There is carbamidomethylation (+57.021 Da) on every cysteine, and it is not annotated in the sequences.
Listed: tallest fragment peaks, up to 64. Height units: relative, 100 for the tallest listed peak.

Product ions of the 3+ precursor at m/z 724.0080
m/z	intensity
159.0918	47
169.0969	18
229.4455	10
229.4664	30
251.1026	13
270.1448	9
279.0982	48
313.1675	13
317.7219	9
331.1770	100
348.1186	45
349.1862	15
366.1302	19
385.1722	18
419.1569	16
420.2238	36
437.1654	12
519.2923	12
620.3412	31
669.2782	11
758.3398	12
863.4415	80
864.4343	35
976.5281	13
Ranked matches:
  [Gln->pyro-Glu]-QHHGIVHALCSADPSGGTQSK [tentative, 60%]
Neutral mass: 2169.002 Da
Peak identities: 758.3398: y15(2+) | 863.4415: b8 | 864.4343: y17(2+) | 976.5281: b9

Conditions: In terms of species, the sample is from Caenorhabditis elegans. Sample conditions: material: whole animals, neuronal proteins labelled by TurboID; genotype: pkc-1(nj3) loss of function; pan-neuronal TurboID; time: young adult; extract: streptavidin-enriched proteins, total peptides. Digest: trypsin. The instrument was Q Exactive HF, and the fragmentation method was HCD.